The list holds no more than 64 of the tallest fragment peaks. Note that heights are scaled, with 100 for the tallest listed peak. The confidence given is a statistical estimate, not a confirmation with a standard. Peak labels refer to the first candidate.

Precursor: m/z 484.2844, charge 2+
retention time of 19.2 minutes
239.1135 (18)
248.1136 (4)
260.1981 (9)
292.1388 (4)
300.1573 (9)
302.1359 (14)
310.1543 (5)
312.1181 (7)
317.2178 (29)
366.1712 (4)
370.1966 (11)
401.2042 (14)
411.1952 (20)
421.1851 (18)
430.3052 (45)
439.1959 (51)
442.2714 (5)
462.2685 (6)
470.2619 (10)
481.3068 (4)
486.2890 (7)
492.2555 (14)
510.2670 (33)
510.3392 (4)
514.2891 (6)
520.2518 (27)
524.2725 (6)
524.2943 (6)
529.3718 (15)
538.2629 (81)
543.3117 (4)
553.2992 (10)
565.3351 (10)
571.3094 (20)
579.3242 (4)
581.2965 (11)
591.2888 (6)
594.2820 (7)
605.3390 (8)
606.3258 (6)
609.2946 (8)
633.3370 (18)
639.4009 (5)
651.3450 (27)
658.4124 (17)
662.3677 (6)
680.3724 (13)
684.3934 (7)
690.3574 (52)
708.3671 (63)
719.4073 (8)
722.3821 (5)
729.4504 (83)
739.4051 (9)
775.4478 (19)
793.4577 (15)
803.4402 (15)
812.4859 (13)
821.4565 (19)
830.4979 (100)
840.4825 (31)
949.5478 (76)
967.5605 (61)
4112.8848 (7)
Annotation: {"830.4979": "y8", "729.4504": "y7", "538.2629": "b5", "708.3671": "b7", "967.5605": "precursor", "690.3574": "b7-H2O", "439.1959": "b4", "430.3052": "y4", "510.2670": "a5", "317.2178": "y3", "651.3450": "b6", "520.2518": "b5-H2O", "821.4565": "b8", "421.1851": "b4-H2O", "239.1135": "b2", "633.3370": "b6-H2O", "658.4124": "y6", "793.4577": "a8", "529.3718": "y5", "803.4402": "b8-H2O", "302.1359": "internal TAE", "401.2042": "internal TAEV", "812.4859": "y8-H2O", "680.3724": "a7", "260.1981": "y2", "300.1573": "internal AEV", "310.1543": "b3", "292.1388": "b3-H2O"}
Sequence: HTAEVLGLK
Probability correct: 99%
PTMs: none | Molecular formula: C43H74N12O13 | Monoisotopic mass: 966.5498 Da | Error: +4.6 ppm | Backbone bonds with an ion: 8 of 8

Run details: Origin (species): Adineta vaga. Recorded for this sample: material: whole animal soluble protein extract. Peptides were produced with trypsin as the protease. The mass spectrometer used for acquisition was timsTOF Pro.